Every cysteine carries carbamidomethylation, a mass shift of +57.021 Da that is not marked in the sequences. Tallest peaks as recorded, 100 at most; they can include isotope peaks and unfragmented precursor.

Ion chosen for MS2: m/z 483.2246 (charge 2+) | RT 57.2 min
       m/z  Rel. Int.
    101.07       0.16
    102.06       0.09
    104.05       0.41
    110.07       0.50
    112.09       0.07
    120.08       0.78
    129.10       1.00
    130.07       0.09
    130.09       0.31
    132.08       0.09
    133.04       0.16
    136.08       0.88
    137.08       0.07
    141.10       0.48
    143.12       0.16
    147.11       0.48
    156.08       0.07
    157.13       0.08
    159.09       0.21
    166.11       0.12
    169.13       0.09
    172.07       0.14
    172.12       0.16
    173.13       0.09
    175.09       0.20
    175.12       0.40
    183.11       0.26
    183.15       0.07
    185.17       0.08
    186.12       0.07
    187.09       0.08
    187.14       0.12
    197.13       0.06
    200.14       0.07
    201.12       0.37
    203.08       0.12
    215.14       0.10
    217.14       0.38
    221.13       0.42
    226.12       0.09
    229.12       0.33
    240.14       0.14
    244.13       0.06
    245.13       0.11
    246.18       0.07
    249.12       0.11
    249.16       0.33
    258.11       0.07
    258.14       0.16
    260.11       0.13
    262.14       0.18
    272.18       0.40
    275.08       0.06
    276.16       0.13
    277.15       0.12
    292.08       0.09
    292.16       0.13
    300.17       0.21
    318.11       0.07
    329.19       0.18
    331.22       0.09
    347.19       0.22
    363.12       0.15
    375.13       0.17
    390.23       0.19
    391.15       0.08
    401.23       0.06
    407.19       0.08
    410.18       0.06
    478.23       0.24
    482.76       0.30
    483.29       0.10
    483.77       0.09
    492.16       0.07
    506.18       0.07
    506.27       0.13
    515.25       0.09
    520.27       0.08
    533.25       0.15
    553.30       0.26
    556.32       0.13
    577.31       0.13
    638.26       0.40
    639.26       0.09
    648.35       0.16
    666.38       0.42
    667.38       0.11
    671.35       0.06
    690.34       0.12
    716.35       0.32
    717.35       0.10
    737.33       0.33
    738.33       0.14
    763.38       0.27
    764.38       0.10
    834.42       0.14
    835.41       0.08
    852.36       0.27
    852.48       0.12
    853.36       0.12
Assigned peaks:
147.11 y1
276.16 y2
347.19 y3
478.23 y4
638.26 y5
737.33 y6
852.36 y7
229.12 b2
129.10 y1-H2O
130.09 y1-NH3
258.14 y2-H2O
201.12 a2
102.06 imm(E)
104.05 imm(M)
133.04 imm(C(cam))
639.26 y5 iso1
738.33 y6 iso1
853.36 y7 iso1
Top candidate: LDVCMAEK
Certainty: 99%
PTMs: only the fixed ones; Precursor error: -1.2 ppm; Bonds covered: 7 of 7; Protein match: NADH dehydrogenase [ubiquinone] 1 alpha subcomplex subunit 8 (DPMN_075601, A0A9D4BLN6); Protein positions: 108-115; Observed mass: 964.435 Da

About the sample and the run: The sample was prepared from Dreissena rostriformis bugensis. Recorded for this sample: material: digestive gland. The protease here was trypsin. The spectra were recorded on Q Exactive HF-X.